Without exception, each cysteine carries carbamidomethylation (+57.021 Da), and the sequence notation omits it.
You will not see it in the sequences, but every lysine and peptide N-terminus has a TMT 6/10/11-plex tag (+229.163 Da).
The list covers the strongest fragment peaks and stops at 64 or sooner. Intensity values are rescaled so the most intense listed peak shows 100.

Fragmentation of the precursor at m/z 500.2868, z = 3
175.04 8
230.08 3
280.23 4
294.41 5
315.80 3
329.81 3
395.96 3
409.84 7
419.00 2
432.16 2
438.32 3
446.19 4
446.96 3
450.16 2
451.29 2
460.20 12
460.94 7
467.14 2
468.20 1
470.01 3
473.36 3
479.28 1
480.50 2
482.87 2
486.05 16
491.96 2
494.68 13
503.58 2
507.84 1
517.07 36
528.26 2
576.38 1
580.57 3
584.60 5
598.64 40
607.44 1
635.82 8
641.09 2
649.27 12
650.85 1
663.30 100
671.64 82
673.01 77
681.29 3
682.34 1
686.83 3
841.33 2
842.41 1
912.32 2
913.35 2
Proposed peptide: KACTIYER, probability 99%
Modifications: only the fixed ones
Formula: C60[13C]8H113N15[15N]2O18S
Mass error: +0.4 ppm
Matched intensity: 44%
Bonds covered: 7 of 7
From protein: Clustered mitochondria protein 1 (CLU1, Q03690)
Residues whose order the peaks leave open: none
Explained peaks: 663.30 (b7 2+), 598.64 (b6 2+), 517.07 (b5 2+), 460.20 (b4 2+), 175.04 (y1), 409.84 (b3 2+), 294.41 (b1 2+), 681.29 (y5), 329.81 (b2 2+), 450.16 (y3-NH3), 912.32 (y7), 841.33 (y6), 682.34 (y5 iso1)

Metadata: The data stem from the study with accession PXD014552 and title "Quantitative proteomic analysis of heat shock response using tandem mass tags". The sample originates from Saccharomyces cerevisiae. Sample conditions: run type: fraction series; method: TMT 2-plex, multinotch SPS-MS3, Orbitrap Fusion; fraction: fraction 20. Fragments were measured at unit resolution, so match them within 0.5 m/z.